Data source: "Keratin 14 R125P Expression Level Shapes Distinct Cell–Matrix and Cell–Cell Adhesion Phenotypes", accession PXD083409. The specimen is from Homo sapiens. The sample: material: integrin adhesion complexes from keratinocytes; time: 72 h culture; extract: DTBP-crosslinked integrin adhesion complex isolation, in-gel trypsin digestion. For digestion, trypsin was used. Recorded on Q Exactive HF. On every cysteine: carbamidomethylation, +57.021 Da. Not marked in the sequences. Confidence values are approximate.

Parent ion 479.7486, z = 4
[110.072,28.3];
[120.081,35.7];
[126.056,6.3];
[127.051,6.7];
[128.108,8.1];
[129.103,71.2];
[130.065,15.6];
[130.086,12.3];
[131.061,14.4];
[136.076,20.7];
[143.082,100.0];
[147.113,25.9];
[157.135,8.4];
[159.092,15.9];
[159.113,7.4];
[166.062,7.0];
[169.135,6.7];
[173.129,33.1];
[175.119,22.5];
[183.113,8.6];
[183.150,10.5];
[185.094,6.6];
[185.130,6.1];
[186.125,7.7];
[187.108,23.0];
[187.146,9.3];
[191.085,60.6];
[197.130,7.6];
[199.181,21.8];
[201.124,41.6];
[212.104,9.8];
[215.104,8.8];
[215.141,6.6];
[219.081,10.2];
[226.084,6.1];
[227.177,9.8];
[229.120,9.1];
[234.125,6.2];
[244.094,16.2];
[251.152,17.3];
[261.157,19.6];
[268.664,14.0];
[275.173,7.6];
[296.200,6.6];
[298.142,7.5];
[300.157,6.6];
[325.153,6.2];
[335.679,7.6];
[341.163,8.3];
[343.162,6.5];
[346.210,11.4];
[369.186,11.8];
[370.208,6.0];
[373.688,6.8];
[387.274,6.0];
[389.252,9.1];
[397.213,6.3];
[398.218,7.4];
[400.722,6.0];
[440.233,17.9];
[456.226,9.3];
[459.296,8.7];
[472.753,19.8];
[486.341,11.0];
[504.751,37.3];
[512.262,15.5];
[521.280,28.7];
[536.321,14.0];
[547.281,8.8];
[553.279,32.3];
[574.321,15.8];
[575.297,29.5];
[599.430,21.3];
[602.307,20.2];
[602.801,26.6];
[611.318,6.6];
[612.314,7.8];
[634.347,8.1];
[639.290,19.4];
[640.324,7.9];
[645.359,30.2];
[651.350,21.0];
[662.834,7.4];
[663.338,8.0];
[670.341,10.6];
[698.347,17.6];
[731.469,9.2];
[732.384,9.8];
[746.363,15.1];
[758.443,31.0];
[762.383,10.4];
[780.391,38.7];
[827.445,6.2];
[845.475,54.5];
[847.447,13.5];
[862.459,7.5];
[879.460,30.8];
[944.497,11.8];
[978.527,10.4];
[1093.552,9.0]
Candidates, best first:
1. IHFNWLPPSGKPM[+15.9949]GYR: 0.99
PTMs: oxidation on M13
Molecular formula: C90H130N24O21S
Precursor mass error: +4.7 ppm
Matched intensity: 25%
Backbone bonds with an ion: 10 of 15
Observed mass: 1914.965 Da
Stretches of unproven order: I1-H2, S9-G10, P12-Y15
Peak annotations:
110.07,H immonium
120.08,F immonium
136.08,Y immonium
159.09,W immonium
175.12,y1
251.15,b2
341.16,b5-NH3²⁺
369.19,y10³⁺
370.21,int(PSGK)
397.21,b6-H2O²⁺
398.22,b3
456.23,y8²⁺
472.75,y9-CH4SO²⁺
504.75,y9²⁺
512.26,b4
521.28,y10-CH4SO²⁺
553.28,y10²⁺
575.30,b10²⁺
639.29,y5
698.35,b5
847.45,y8-CH4SO
944.50,y9-CH4SO